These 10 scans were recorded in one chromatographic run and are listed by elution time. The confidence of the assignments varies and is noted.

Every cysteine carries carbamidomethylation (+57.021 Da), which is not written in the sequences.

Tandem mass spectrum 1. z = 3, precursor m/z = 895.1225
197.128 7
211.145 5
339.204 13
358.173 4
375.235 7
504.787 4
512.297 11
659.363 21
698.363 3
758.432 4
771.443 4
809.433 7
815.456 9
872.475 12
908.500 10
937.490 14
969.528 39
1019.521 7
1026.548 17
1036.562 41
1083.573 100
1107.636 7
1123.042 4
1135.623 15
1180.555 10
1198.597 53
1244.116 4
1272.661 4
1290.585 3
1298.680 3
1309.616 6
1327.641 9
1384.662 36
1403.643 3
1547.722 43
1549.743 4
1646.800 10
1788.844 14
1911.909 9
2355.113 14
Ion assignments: [(375.235, "y3 +SLR"), (512.297, "y4 +H"), (659.363, "y5 +F"), (758.432, "y6 +V"), (815.456, "y7 +G"), (872.475, "y8 +G"), (969.528, "y9 +P"), (1026.548, "y10 +G"), (1083.573, "y11 +G"), (1198.597, "y12 +N[Deamidated]"), (1327.641, "y13 +E"), (1384.662, "y14 +G"), (1547.722, "y15 +Y"), (1646.800, "y16 +V"), (1911.909, "y18 +HQ"), (1123.042, "y21(2+) +YGI"), (197.128, "b2 +VP"), (771.443, "b7"), (908.500, "b8 +H"), (1036.562, "b9 +Q"), (1135.623, "b10 +V"), (1298.680, "b11 +Y"), (2355.113, "y22-H2O"), (1019.521, "b9-NH3"), (1107.636, "a10"), (211.145, "int(PL)"), (339.204, "int(PLQ)")]
Peptide call: VPLQYGIHQVYGEN[Deamidated]GGPGGVFHSLR via the M+1 peak [good]
Mods: deamidation on N14
Theoretical neutral mass: 2681.3350 Da
Precursor neutral mass: 2682.346 Da (M+1 peak)
Stretches of unproven order: V1-P2, L3-Q4, Y5-I7, S23-R25

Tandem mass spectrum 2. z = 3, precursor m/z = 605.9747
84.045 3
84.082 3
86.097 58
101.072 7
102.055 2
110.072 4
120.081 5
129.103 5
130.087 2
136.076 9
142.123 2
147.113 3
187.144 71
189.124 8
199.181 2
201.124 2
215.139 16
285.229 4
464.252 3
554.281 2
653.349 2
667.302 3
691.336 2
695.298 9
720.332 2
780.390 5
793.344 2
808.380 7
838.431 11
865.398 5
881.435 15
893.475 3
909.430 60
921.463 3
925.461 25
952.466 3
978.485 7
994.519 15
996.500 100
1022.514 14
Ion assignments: [(147.113, "y1 +K"), (720.332, "y7"), (129.103, "y1-H2O"), (130.087, "y1-NH3"), (201.124, "y2-NH3"), (84.045, "imm E-H2O"), (84.082, "imm K-NH3"), (86.097, "imm L/I"), (102.055, "imm E"), (136.076, "imm Y")]
Peptide call: KESPYTYIINEMAGAK via the M+1 peak [tentative]; else TLDIRMEKHCANAQK via the M+1 peak [speculative]
More than one peptide fits the precursor and some of the fragments.
Precursor neutral mass: 1814.902 Da (M+1 peak)

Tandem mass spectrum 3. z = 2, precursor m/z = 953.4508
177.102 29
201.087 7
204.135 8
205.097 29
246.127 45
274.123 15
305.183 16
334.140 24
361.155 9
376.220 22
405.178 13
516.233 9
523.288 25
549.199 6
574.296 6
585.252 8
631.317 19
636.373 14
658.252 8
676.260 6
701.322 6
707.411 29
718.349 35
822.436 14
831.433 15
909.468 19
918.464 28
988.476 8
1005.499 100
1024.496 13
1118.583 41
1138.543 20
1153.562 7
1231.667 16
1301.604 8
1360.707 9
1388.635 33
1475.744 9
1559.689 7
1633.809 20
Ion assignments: [(204.135, "y2 +GK"), (305.183, "y3 +T"), (376.220, "y4 +A"), (523.288, "y5 +F"), (636.373, "y6 +L"), (707.411, "y7 +A"), (822.436, "y8 +N[Deamidated]"), (909.468, "y9 +S"), (1024.496, "y10 +D"), (1138.543, "y11 +N"), (1301.604, "y12 +Y"), (1388.635, "y13 +S"), (205.097, "b2 +GF"), (334.140, "b3 +E"), (405.178, "b4 +A"), (177.102, "a2"), (201.087, "int(EA)")]
Peptide call: GFEALSYNDSN[Deamidated]ALFATGK [firm]
Mods: deamidation on N11
Theoretical neutral mass: 1904.8792 Da
Precursor neutral mass: 1904.887 Da
Stretches of unproven order: G1-F2, G17-K18

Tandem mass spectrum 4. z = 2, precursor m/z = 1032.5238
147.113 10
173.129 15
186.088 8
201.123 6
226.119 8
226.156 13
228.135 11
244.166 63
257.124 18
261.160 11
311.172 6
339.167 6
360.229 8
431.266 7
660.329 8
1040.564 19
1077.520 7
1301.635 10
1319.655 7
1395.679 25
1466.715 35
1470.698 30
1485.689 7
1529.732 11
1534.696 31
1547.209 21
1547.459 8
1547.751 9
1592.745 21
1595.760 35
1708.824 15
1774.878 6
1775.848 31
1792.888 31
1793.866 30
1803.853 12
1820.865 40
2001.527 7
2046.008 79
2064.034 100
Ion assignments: [(147.113, "y1 +K"), (244.166, "y2 +P"), (1395.679, "y12"), (1466.715, "y13 +A"), (1595.760, "y14 +E"), (1708.824, "y15 +L"), (186.088, "b2 +QG"), (257.124, "b3 +A"), (1077.520, "b11"), (1319.655, "b13 +IE"), (1547.751, "b15 +VE"), (1820.865, "b17 +CL"), (226.156, "y2-H2O"), (339.167, "b4-NH3"), (1301.635, "b13-H2O"), (1529.732, "b15-H2O"), (1803.853, "b17-NH3"), (1792.888, "a17"), (2064.034, "precursor"), (228.135, "int(GAV)")]
Peptide call: QGAVLEAGLTDIEVECLPK with a sodium ion in place of a proton (+21.982 Da) (unlocalised) [good]
Precursor neutral mass: 2063.033 Da

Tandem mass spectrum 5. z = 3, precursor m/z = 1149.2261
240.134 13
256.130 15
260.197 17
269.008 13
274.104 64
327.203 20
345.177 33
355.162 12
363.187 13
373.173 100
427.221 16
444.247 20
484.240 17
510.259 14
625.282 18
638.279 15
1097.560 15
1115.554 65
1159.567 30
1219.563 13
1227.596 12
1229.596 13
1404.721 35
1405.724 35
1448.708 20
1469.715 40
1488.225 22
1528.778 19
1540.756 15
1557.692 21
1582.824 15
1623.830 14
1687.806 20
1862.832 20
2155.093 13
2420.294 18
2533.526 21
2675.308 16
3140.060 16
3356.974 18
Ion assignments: [(260.197, "y2 +LK"), (1115.554, "y10"), (1229.596, "y11 +N"), (1862.832, "y16"), (373.173, "b4"), (1469.715, "b15"), (1582.824, "b16 +I"), (1097.560, "y10-H2O"), (240.134, "b3-H2O"), (355.162, "b4-H2O"), (345.177, "a4"), (256.130, "int(PGT)"), (274.104, "int(SAD)"), (484.240, "int(PGTVE)")]
Peptide call: VSADVPGTVEGNPVFIYHDAFNPNTAEVEDLK via the M+1 peak [tentative]
Precursor neutral mass: 3444.656 Da (M+1 peak)

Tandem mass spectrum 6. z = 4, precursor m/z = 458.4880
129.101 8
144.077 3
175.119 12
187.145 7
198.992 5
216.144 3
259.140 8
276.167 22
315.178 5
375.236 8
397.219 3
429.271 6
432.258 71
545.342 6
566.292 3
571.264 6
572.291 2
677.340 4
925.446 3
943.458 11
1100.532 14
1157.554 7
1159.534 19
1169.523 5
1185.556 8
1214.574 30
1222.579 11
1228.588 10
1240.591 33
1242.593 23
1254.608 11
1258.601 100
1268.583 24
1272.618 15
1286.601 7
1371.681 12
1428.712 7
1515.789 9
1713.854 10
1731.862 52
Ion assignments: [(175.119, "y1 +R"), (276.167, "y2 +T"), (375.236, "y3 +V"), (432.258, "y4 +G"), (545.342, "y5 +I"), (1731.862, "y16"), (1185.556, "b11"), (1286.601, "b12 +T"), (259.140, "y2-NH3"), (1713.854, "y16-H2O"), (1268.583, "b12-H2O"), (1157.554, "a11"), (1258.601, "a12")]
Peptide call: VSENLYALSLGTIGVTR with a calcium ion in place of two protons (+37.947 Da) (unlocalised) [tentative]
Precursor neutral mass: 1829.923 Da

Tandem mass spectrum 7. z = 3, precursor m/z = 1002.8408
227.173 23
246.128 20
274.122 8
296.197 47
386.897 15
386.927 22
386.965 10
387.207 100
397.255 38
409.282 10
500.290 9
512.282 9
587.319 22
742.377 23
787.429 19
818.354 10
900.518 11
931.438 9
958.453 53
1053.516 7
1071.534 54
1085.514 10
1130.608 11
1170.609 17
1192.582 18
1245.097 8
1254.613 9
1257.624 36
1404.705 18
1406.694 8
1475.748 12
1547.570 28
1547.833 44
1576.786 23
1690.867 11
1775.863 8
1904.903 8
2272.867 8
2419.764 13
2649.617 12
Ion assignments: [(397.255, "y3 +HIK"), (512.282, "y4 +N[Deamidated]"), (742.377, "y6 +TE"), (958.453, "y8 +TD"), (1071.534, "y9 +I"), (1170.609, "y10 +V"), (1257.624, "y11 +S"), (1404.705, "y12 +F"), (1475.748, "y13 +A"), (1576.786, "y14 +T"), (227.173, "b2 +LI"), (387.207, "b3 +C"), (500.290, "b4 +I"), (1053.516, "y9-H2O"), (1245.097, "y24-H2O(2+)"), (246.128, "int(IC-CO)"), (274.122, "int(IC)")]
Peptide call: LICIPSTSGTASEITAFSVITDTEN[Deamidated]HIK [good]
Mods: deamidation on N25
Theoretical neutral mass: 3005.4903 Da
Precursor neutral mass: 3005.501 Da
Stretches of unproven order: P5-I14, T21-D22, T23-E24, H26-K28

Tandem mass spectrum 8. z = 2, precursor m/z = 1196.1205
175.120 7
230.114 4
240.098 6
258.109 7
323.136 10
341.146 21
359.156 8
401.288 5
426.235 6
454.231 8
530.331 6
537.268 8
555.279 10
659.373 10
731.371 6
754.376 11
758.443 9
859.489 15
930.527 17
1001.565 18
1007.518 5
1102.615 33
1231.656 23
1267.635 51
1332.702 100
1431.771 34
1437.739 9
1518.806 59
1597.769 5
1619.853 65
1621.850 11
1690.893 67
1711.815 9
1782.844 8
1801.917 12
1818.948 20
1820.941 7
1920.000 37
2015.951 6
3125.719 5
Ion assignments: no assignments
Peptide call: no confident match
Precursor neutral mass: 2390.226 Da

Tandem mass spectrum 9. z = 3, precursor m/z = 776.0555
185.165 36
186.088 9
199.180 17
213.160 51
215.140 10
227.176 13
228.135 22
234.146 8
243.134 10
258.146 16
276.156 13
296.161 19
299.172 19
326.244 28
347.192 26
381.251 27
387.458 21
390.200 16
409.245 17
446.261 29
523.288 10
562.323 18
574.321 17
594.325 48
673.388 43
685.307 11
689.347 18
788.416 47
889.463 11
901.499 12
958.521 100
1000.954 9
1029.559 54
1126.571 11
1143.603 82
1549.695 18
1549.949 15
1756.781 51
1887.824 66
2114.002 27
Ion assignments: [(276.156, "y2 +EK"), (390.200, "y3 +N"), (574.321, "y5 +AL"), (689.347, "y6 +D"), (788.416, "y7 +V"), (889.463, "y8 +T"), (1756.781, "y17"), (1887.824, "y18 +M"), (1000.954, "y19(2+) +L"), (2114.002, "y20 +I"), (213.160, "b2 +VI"), (326.244, "b3 +I"), (258.146, "y2-H2O"), (185.165, "a2"), (299.172, "int(ALN)")]
Peptide call: VIILMGSGADTVEETVDALNEK and a sodium ion in place of a proton (+21.982 Da), position not fixed by the fragments [tentative]
Precursor neutral mass: 2325.145 Da

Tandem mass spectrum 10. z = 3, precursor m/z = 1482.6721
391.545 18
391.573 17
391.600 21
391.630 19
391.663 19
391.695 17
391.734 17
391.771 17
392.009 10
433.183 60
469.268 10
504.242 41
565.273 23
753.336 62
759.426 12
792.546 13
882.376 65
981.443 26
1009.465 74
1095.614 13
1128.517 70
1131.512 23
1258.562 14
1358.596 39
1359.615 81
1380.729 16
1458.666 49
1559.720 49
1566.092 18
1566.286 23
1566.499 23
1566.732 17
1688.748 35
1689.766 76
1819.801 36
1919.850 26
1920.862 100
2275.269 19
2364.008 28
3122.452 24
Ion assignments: no assignments
Peptide call: NAYFYFDVPGEEYYRDSGSM[Oxidation]IDATGKPVNGCRSFSTDGR via the M+1 peak [speculative]; else GLDVLSCDKM[Oxidation]CDEQYNLEKIEPYFSAGAGAGYGEN[Deamidated]LLSSK [speculative]; else GLDVLSCDKM[Oxidation]CDEQYN[Deamidated]LEKIEPYFSAGAGAGYGENLLSSK [speculative]
Precursor neutral mass: 4444.994 Da (M+1 peak)

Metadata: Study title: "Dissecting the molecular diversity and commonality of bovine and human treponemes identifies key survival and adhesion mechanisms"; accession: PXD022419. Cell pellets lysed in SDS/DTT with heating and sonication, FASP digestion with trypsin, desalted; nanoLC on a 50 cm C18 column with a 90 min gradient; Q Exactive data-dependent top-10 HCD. Protein digestion was performed with trypsin. MS used: Q Exactive.